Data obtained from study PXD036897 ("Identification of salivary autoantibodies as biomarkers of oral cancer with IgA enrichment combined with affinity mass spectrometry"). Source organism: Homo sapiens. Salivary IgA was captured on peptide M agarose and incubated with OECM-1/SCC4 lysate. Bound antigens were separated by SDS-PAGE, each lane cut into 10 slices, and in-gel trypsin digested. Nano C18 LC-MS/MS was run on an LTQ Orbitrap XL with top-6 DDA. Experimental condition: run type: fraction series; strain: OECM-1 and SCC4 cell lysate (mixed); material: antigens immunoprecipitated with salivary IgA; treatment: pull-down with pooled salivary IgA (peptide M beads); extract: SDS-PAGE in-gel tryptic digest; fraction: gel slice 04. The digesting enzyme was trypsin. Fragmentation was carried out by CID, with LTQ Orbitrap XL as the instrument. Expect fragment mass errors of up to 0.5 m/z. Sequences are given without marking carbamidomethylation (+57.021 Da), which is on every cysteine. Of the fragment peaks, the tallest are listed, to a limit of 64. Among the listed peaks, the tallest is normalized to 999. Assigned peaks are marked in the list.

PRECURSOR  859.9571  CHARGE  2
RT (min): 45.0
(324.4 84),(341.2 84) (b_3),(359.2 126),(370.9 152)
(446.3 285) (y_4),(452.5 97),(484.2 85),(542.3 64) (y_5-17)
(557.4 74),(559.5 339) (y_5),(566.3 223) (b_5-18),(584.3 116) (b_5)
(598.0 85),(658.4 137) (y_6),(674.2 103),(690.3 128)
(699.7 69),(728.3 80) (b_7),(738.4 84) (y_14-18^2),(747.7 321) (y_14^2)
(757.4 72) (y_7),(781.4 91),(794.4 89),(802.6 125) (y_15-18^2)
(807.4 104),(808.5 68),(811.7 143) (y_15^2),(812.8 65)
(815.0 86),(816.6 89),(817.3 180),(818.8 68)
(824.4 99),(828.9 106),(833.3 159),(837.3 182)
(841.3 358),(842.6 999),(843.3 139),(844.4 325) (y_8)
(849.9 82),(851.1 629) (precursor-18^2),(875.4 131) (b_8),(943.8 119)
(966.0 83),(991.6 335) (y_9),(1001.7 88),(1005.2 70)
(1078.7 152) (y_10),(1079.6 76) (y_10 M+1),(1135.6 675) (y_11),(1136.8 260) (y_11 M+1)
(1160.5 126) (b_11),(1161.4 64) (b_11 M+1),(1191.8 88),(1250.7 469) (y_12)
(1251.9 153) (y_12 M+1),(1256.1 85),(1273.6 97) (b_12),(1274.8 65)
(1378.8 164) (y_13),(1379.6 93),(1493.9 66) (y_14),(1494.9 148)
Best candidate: PQDKDGSFSVVITGLR 99%
Mods: none
Theoretical neutral mass: 1717.8999 Da
Precursor mass error: -0.1 ppm
Intensity explained: 55%
Bonds covered: 12 of 15
Residues the ladder does not order: T13-R16